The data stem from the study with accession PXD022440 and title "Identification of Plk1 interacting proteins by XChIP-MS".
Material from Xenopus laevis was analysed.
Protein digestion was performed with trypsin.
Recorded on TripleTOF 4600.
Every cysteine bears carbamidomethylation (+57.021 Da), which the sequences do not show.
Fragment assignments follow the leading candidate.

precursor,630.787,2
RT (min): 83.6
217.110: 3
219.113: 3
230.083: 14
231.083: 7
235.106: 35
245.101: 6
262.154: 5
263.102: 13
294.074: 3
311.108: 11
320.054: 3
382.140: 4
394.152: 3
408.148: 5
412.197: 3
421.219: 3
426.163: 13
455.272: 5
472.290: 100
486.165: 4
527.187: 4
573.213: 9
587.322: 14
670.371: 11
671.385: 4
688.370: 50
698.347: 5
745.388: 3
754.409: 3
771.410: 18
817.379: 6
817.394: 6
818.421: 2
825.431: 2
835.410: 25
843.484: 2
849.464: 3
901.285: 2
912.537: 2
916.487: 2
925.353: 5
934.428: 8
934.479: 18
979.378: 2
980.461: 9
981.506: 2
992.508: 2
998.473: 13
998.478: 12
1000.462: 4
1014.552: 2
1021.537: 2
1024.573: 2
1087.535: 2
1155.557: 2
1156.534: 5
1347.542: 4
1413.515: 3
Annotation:
262.154	y2 +SR
472.290	y4 +PI
587.322	y5 +D
688.370	y6 +T
835.410	y7 +M(+15.99)
998.473	y8 +Y
263.102	b2 +DF
426.163	b3 +Y
573.213	b4 +M(+15.99)
455.272	y4-NH3
670.371	y6-H2O
771.410	y7-CH4SO
817.394	y7-H2O
934.479	y8-CH4SO
980.461	y8-H2O
235.106	a2
311.108	internal YM(+15.99)
527.187	internal YM(+15.99)TD
Match: DFYM(+15.99)TDPISR [very high, 99%]
Mods: oxidation on M4 | Calculated monoisotopic mass: 1259.5492 Da | Bonds covered: 6 of 9 | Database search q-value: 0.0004 | Taxon: Xenopus laevis